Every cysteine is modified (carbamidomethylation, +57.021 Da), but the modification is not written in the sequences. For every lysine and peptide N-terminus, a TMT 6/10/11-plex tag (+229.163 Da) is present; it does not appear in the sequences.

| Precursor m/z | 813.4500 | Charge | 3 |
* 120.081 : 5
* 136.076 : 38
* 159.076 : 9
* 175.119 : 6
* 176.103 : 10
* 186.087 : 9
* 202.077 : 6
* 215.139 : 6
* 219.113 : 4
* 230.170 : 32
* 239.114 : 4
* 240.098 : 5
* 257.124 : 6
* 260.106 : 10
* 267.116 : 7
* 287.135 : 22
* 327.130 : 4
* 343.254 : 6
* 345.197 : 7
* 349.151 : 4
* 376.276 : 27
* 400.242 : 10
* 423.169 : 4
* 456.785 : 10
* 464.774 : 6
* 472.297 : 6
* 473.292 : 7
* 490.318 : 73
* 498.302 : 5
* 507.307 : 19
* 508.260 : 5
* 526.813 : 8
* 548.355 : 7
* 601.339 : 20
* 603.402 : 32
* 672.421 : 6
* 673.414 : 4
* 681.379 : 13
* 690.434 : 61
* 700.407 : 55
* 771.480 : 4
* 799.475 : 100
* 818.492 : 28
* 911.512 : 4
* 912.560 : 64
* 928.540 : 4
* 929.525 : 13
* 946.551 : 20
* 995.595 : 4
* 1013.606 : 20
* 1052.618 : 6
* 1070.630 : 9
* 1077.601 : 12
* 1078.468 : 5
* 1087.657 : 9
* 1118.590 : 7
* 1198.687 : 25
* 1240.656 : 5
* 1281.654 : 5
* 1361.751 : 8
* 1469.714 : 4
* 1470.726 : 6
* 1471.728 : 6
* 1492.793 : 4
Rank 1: IEEVVITGQYMQQSINK [very strong]
Mods: only the fixed ones; Formula: C102[13C]8H182N24[15N]2O33S; Matched intensity: 81%; Backbone bonds with an ion: 16 of 16; Protein match: TonB-dependent receptor (EU348_08880, A0A411DLW0); Location: 30-46; Order not shown by the fragments: none
Peak assignments: immonium Y 136.08 | int. TG 159.08 | int. GQ 186.09 | int. IT 215.14 | cleaved tag 230.17 | int. QQ 257.12 | int. MQ 260.11 | int. TGQ 287.14 | b(1) 343.25 | int. GQY 349.15 | y(1) 376.28 | int. QYM 423.17 | y(6)-H2O++ 464.77 | b(2) 472.30 | y(2)-NH3 473.29 | y(2) 490.32 | b(3) 601.34 | y(3) 603.40 | y(4)-H2O 672.42 | y(4)-NH3 673.41 | y(4) 690.43 | b(4) 700.41 | a(5) 771.48 | b(5) 799.48 | y(5) 818.49 | b(6) 912.56 | y(6)-H2O 928.54 | y(6)-NH3 929.53 | y(6) 946.55 | b(7)-H2O 995.60 | b(7) 1013.61 | b(8)-H2O 1052.62 | b(8) 1070.63 | y(7) 1077.60 | b(9) 1198.69 | y(8) 1240.66 | b(10) 1361.75 | b(11) 1492.79

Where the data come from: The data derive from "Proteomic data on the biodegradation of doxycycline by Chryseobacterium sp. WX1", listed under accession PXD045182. The sample under study is from Chryseobacterium sp. P567. Recorded for this sample: strain: WX1; material: cells; time: 24 h; medium: doxycycline degradation medium. Proteolysis: trypsin. The instrument in this experiment was Orbitrap Exploris 480; ions were fragmented by HCD.